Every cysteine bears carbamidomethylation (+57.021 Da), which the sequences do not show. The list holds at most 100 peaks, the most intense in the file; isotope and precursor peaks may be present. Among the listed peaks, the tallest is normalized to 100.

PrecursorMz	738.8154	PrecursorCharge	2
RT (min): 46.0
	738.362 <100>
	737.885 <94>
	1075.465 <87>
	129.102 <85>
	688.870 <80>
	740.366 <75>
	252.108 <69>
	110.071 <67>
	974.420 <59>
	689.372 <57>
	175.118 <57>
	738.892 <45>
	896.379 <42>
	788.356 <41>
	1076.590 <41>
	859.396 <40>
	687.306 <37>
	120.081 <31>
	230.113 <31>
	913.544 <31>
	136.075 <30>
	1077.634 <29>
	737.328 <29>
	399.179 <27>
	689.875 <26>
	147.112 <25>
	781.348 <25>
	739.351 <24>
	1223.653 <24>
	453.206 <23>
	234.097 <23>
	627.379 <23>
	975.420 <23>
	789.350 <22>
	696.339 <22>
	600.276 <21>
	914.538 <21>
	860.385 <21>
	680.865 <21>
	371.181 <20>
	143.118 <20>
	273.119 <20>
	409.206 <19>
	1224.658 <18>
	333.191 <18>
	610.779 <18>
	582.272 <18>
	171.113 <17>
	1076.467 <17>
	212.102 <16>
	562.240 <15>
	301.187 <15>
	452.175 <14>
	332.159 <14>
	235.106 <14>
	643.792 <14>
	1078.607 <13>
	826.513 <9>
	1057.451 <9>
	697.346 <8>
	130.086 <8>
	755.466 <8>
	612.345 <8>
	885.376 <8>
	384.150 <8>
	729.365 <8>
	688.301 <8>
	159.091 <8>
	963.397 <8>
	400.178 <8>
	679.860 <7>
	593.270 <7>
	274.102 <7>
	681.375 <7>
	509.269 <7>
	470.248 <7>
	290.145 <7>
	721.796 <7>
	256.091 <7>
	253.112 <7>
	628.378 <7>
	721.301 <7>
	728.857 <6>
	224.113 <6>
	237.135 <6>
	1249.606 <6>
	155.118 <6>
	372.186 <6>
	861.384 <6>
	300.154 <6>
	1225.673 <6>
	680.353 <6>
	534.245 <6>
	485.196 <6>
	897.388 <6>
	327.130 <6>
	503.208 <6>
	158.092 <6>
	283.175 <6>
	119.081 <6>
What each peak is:
- 175.12: y1 +R
- 290.15: y2 +D
- 453.21: y3 +Y
- 600.28: y4 +F
- 687.31: y5 +S
- 788.36: y6 +T
- 859.40: y7 +A
- 974.42: y8 +D
- 1075.47: y9 +T
- 274.10: b3 +GDT
- 503.21: b5 +QT
- 158.09: y1-NH3
- 273.12: y2-NH3
- 1057.45: y9-H2O
- 256.09: b3-H2O
- 384.15: b4-H2O
- 485.20: b5-H2O
- 120.08: imm(F)
- 136.08: imm(Y)
- 975.42: y8 M+1
- 1076.47: y9 M+1
First choice: GDTQTDATSFYDR - 99%
Mods: none | Explained intensity: 24% | Backbone bonds with an ion: 10 of 12 | Precursor neutral mass: 1475.616 Da

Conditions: Taxon: Homo sapiens. Experimental condition: strain: K562; treatment: none (nuclear proteome); extract: nuclear extract, FASP digest; method: label-free, SAX fractionation; fraction: SAX pH 6. Fragmentation was done with HCD.